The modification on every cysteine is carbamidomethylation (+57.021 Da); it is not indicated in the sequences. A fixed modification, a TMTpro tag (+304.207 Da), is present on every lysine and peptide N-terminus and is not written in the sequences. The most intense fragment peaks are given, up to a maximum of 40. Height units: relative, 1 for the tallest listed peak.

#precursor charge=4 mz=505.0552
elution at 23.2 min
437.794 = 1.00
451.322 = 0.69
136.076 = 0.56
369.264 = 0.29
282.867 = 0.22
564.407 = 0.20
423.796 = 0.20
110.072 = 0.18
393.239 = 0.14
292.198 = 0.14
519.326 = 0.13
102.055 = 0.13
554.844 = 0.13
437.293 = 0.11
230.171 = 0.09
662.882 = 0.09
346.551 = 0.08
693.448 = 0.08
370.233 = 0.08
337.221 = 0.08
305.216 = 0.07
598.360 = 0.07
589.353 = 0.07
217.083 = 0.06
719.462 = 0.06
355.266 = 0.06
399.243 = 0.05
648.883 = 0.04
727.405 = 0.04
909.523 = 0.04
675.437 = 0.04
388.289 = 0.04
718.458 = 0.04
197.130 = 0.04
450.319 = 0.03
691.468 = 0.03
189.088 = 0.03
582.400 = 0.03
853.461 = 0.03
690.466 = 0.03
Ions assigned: 102.055 is Imm-E | 110.072 is Imm-H | 136.076 is Imm-Y | 189.088 is internal SE-CO | 217.083 is internal SE | 292.198 is b2 3+ | 305.216 is cleaved tag | 346.551 is b3 3+ | 369.264 is b1 2+ | 370.233 is b4 3+ | 399.243 is b5 3+ | 437.794 is b2 2+ | 451.322 is y1 | 519.326 is b3 2+ | 554.844 is b4 2+ | 564.407 is y2 | 589.353 is b5-H2O 2+ | 598.360 is b5 2+ | 662.882 is b6 2+ | 675.437 is y3-H2O | 693.448 is y3 | 727.405 is b7 2+ | 909.523 is y5
Shortlist:
1) KHYASEEIK	near certain, 99%
PTMs: only the fixed ones
Calculated monoisotopic mass: 2016.1826 Da
Intensity explained: 77%
Bonds covered: 8 of 8
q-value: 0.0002
Source protein: Spectrin beta chain, non-erythrocytic 1 (Sptbn1, Q62261)
Protein positions: 1981-1989
Species: Mus musculus
Measured neutral mass: 2016.192 Da
Order not fixed by the main ion series: none

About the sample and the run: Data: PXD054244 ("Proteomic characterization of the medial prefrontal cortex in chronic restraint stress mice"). Biological source: Mus musculus. The sample: material: medial prefrontal cortex. Proteolysis: trypsin. Instrument: Orbitrap Fusion Lumos.